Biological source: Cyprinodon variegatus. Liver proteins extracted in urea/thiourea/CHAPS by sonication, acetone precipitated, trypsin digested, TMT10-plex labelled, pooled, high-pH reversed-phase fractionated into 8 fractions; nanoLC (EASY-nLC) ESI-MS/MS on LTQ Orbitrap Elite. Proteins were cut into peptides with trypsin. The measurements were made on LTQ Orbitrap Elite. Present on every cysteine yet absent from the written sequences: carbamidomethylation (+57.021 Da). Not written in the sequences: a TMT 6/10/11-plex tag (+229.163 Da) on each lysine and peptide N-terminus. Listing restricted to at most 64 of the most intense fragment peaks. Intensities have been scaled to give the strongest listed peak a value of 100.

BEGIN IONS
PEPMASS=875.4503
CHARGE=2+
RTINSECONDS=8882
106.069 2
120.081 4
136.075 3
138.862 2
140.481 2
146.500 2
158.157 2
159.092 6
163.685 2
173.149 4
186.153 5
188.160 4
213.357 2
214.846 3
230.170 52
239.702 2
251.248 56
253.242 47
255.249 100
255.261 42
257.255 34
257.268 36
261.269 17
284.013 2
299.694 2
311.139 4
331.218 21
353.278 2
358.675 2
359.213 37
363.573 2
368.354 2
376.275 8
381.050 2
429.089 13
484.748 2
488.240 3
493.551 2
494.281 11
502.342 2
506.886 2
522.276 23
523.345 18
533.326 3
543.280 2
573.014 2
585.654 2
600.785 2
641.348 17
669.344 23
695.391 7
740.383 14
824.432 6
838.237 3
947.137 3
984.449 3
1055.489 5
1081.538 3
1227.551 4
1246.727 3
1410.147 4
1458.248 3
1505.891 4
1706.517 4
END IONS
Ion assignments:
- Imm-F, 120.081
- Imm-Y, 136.075
- Imm-W, 159.092
- cleaved tag, 230.170
- a1+, 331.218
- b1+, 359.213
- y1+, 376.275
- a2+, 494.281
- b2+, 522.276
- y2+, 523.345
- a3+, 641.348
- b3+, 669.344
- y4+, 695.391
- b4+, 740.383
- y5+, 824.432
- b8+, 1227.551
Plausible peptides: {"EYFAWEGDFK": "almost certain"}
Mods: only the fixed ones; Molecular formula: C79[13C]8H118N14[15N]2O22; Mass error: +2.6 ppm; Intensity explained: 36%; Cleavages seen: 8 of 9; Species: Cyprinodon variegatus; Neutral mass: 1748.886 Da; Residues the ladder does not order: G7-D8